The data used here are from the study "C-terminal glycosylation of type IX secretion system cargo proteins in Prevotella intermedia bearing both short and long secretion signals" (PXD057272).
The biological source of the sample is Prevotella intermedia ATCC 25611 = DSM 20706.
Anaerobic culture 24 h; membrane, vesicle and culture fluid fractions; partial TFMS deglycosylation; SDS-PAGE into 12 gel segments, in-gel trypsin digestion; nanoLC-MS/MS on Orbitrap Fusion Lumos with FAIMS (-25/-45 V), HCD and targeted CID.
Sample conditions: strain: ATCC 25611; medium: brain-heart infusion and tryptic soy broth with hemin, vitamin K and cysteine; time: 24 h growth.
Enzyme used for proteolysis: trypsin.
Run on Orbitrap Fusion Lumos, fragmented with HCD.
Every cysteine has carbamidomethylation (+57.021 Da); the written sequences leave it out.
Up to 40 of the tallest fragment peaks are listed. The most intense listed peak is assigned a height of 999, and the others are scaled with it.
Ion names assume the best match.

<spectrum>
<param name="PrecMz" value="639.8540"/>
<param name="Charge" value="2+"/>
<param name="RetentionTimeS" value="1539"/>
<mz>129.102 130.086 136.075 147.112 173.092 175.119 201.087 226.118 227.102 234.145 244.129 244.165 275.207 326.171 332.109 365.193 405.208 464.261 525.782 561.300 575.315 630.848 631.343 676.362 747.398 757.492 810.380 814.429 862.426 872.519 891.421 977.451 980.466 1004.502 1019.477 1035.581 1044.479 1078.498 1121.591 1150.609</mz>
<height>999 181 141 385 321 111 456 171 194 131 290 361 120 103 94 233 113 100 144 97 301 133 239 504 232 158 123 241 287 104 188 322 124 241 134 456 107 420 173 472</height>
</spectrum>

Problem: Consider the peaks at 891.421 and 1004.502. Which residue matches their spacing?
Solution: Observed difference: 113.081. Matching residue: leucine or isoleucine (L/I). Residue mass: 113.084.

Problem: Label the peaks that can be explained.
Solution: y1-H2O 129.102, y1-NH3 130.086, Y immonium 136.075, y1 147.112, b2-H2O 226.118, b2-NH3 227.102, b2 244.129, y2 275.207, precursor-H2O 2+ 630.848, precursor-NH3 2+ 631.343, y8 757.492, y9 872.519, b9 891.421, b10 1004.502, y10 1035.581, y11 1150.609

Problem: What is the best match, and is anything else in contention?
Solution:
- KN(+0.98)YDGAVAALKK - 99%

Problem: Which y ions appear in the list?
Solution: y1, y2, y8, y9, y10 and y11.

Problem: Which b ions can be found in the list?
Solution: b2, b9 and b10.